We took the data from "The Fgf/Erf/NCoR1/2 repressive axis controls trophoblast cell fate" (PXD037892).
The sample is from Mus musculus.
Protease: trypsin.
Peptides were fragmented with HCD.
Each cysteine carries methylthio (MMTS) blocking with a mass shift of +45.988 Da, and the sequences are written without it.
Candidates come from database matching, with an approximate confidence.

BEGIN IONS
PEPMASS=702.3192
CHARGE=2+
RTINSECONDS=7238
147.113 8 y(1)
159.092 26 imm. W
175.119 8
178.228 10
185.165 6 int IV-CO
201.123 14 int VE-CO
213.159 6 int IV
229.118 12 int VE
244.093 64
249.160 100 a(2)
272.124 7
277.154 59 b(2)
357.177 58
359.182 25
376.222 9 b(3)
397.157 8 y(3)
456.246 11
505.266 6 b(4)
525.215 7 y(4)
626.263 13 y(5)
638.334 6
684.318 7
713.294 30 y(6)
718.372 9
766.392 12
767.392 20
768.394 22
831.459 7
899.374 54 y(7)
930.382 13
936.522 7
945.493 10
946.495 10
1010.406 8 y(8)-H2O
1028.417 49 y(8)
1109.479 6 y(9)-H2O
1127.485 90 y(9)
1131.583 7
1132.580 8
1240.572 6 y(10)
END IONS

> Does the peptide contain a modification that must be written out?
Nope.

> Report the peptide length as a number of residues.
Length: 11 residues.

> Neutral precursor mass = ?
With 1.00728 as the proton mass, (m/z − 1.00728) × 2 = 1402.624 Da.

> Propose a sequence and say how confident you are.
- YIVEWSTQTCK: confident, 99%
Probable second peptide in the scan: DGVWNLQNEVTK [z=2] - 272.12 b(3); 718.37 y(6); 831.46 y(7); 945.49 y(8); 1131.58 y(9)